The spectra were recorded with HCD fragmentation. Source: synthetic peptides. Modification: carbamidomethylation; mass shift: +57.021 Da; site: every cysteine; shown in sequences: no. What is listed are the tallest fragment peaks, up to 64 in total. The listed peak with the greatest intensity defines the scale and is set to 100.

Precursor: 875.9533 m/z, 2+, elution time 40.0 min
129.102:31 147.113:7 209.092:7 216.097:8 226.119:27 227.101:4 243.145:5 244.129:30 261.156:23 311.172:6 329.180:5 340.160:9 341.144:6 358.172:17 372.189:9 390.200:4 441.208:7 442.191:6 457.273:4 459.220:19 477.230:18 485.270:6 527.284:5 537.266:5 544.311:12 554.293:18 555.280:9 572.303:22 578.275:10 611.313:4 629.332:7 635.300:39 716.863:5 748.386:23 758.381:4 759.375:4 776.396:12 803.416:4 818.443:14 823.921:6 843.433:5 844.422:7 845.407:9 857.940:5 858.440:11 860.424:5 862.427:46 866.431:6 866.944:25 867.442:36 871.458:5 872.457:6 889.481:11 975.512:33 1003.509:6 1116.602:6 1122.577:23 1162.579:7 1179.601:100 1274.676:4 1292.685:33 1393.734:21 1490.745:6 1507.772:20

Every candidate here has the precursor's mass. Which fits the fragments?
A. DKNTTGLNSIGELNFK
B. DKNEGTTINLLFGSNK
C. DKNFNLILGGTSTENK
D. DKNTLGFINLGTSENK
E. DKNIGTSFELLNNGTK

It's D: DKNTLGFINLGTSENK.

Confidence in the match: very strong, 99%
What each peak is: 1179.601 (y11), 862.427 (y8), 635.300 (y6), 867.442 (precursor-NH3++), 1292.685 (y12), 975.512 (y9), 129.102 (y1-H2O), 244.129 (b2), 226.119 (b2-H2O), 866.944 (precursor-H2O++), 1122.577 (y10), 261.156 (y2), 748.386 (y7), 572.303 (b5), 1393.734 (y13), 1507.772 (y14), 459.220 (b4), 477.230 (y4), 554.293 (b5-H2O), 358.172 (b3), 818.443 (y15++), 776.396 (b7), 544.311 (a5), 889.481 (b8), 578.275 (y5), 845.407 (y8-NH3), 555.280 (b5-NH3), 372.189 (y3-H2O), 340.160 (b3-H2O), 216.097 (internal NT), 147.113 (y1), 441.208 (b4-H2O), 1162.579 (y11-NH3), 844.422 (y8-H2O), 629.332 (b6), 1490.745 (b14), 442.191 (b4-NH3), 311.172 (internal NTL-H2O), 1116.602 (b10), 341.144 (b3-NH3), 872.457 (b8-NH3), 243.145 (y2-H2O), 871.458 (b8-H2O), 329.180 (internal NTL), 758.381 (b7-H2O), 1274.676 (b12), 759.375 (b7-NH3), 227.101 (b2-NH3), 611.313 (b6-H2O), 457.273 (internal KNTL), 390.200 (y3)